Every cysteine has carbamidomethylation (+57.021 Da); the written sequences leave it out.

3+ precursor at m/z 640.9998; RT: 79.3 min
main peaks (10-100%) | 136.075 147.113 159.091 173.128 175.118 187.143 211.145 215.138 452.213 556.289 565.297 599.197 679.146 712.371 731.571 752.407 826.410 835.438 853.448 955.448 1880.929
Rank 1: LFHGTPVTIENFLSW[+31.9898]K
Estimated confidence: probable, 90%
Mods: dioxidation on W15 | Formula: C91H133N21O25 | Theoretical neutral mass: 1919.9781 Da | Precursor error: -0.3 ppm | Share of listed intensity explained: 71% | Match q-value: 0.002 | Source protein: RWD domain-containing protein 1 (Rwdd1, Q9CQK7) | Protein positions: 140-155 | Taxon: Mus musculus | Precursor neutral mass: 1919.978 Da
Marked peaks: 452.213 is y3, 853.448 is b8, 835.438 is b8-H2O, 565.297 is y4, 752.407 is b7, 955.448 is y7, 826.410 is y6, 187.143 is internal-TI-CO, 556.289 is b5, 159.091 is imm. W, 712.371 is y5, 215.138 is internal-TI, 147.113 is y1

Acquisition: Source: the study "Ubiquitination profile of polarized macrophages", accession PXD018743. This sample is of Mus musculus origin. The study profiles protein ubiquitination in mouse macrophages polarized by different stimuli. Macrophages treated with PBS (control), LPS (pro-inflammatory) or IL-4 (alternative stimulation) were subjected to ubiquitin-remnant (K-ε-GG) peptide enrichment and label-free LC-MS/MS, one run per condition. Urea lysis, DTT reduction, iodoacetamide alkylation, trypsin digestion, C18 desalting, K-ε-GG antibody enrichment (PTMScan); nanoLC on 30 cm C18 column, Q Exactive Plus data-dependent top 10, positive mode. Conditions of this sample: material: macrophages; treatment: lipopolysaccharide; extract: K-ε-GG ubiquitin remnant peptide enrichment. The peptides result from digestion with trypsin. The method of fragmentation was HCD.